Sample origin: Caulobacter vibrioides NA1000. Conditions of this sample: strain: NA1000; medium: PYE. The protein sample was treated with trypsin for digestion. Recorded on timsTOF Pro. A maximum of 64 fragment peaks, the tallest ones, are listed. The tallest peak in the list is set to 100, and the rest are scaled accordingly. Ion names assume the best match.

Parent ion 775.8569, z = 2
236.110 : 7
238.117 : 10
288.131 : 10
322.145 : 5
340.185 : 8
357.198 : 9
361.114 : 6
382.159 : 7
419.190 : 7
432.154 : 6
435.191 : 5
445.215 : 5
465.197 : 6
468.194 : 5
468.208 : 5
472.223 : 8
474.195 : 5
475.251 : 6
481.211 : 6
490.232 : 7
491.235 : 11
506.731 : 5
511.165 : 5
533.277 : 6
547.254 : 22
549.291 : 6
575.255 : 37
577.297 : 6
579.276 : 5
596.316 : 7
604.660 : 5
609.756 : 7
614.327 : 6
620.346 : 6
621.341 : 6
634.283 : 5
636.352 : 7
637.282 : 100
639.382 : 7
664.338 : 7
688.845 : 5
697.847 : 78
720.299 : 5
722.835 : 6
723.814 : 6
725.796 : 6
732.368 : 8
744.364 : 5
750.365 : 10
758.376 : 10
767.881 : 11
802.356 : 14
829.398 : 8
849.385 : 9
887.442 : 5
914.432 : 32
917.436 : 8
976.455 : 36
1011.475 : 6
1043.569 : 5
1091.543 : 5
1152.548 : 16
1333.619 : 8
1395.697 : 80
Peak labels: 382.159 = y3 | 637.282 = y6 | 750.365 = y7 | 976.455 = y9 | 575.255 = b5 | 914.432 = b8 | 1011.475 = b9 | 435.191 = y4-H2O | 732.368 = y7-H2O | 547.254 = a5 | 340.185 = LPE internal | 361.114 = MND internal | 419.190 = PSAY internal | 490.232 = PSAYA internal
Proposed peptides:
#1 TMNDLPELPSAYAE (confidence 70%)
#2 something else (confidence 30%)